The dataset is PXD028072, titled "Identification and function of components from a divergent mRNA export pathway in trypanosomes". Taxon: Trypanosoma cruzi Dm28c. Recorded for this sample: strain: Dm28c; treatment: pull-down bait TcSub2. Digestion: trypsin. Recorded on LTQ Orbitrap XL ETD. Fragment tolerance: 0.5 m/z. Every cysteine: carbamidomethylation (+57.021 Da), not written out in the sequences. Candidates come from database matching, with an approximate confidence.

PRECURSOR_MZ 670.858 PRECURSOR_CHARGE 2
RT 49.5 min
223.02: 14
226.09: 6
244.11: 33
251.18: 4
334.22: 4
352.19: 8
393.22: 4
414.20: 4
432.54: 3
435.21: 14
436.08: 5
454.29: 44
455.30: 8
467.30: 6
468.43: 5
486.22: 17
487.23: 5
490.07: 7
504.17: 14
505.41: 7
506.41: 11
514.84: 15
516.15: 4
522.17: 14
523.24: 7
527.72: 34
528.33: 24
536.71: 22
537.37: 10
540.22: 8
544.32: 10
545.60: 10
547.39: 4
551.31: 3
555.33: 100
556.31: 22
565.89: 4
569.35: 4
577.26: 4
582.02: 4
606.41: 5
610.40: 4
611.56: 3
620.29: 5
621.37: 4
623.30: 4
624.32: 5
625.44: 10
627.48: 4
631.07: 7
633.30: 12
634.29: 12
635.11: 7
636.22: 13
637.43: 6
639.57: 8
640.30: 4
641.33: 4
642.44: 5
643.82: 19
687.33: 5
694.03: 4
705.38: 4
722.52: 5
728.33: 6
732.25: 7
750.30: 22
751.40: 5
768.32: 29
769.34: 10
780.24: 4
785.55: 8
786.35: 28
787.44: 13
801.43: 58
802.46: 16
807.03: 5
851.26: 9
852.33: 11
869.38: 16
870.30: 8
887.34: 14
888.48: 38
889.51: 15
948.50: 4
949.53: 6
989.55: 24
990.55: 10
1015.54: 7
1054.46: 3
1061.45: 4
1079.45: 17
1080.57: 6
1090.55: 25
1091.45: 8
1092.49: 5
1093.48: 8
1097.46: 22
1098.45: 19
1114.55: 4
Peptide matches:
1) SYTTSFVTPIPK: 0.99
Modifications: none
Chemical formula: C63H97N13O19
Calculated mass: 1339.7024 Da
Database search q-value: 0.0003
Taxon: Trypanosoma cruzi
Measured neutral mass: 1339.701 Da
Order taken from the database: S1-Y2, P9-I10, P11-K12
Annotated peaks: y2 = 244.11, y4 = 454.29, y5 = 555.33, y7 = 801.43, y8 = 888.48, y9 = 989.55, y10 = 1090.55, b2 = 251.18, b3 = 352.19, b5 = 540.22, b6 = 687.33, b7 = 786.35, b8 = 887.34, b10 = 1097.46, y2-H2O = 226.09, b4-H2O = 435.21, b5-H2O = 522.17, b7-H2O = 768.32, b8-H2O = 869.38, b10-H2O = 1079.45, a2 = 223.02, b4-H2O isotope = 436.08, y4 isotope = 455.30, b5-H2O isotope = 523.24, y5 isotope = 556.31, b7-H2O isotope = 769.34, b7 isotope = 787.44, y7 isotope = 802.46, b8-H2O isotope = 870.30, y8 isotope = 889.51, y9 isotope = 990.55, b10-H2O isotope = 1080.57, y10 isotope = 1091.45, b10 isotope = 1098.45